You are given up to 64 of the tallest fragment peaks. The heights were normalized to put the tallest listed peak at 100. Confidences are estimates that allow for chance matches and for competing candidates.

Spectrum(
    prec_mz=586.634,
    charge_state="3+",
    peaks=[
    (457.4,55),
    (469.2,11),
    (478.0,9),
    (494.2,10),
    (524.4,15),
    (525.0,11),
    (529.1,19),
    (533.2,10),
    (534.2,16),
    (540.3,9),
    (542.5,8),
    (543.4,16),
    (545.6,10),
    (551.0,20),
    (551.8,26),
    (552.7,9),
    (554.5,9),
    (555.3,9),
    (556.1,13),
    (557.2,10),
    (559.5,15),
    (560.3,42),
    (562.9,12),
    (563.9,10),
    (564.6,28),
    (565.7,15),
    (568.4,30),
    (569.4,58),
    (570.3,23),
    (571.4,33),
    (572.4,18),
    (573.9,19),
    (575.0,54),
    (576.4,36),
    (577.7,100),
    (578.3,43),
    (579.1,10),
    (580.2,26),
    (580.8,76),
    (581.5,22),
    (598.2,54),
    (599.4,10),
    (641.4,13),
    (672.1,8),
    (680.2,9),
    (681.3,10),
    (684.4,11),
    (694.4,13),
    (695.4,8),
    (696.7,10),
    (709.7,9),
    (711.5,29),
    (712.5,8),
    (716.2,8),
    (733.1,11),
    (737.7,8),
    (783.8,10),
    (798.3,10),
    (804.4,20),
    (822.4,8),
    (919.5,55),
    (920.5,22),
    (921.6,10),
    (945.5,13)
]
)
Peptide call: QRPSEIKDYSPYFK (prob. 65%); else QRP(+15.99)AEIKDYSPYFK (prob. 25%)
More than one sequence is compatible with the scan.
Measured neutral mass: 1756.880 Da
Explained peaks for the leading candidate: y3 at 457.4; b8 2+ at 478.0; y8 2+ at 524.4; y4 at 554.5; b9 2+ at 559.5; b5 at 598.2; b5 isotope at 599.4; y5 at 641.4; b6 at 711.5; b6 isotope at 712.5; b12 2+ at 733.1; y12 2+ at 737.7; y6 at 804.4; b7-NH3 at 822.4; y7 at 919.5; y7 isotope at 920.5

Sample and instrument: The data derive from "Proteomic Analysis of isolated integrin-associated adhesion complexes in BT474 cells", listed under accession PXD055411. Material from Homo sapiens was analysed. Spectrometer: LTQ FT. Fragment masses are of low resolution, good to about 0.5 m/z.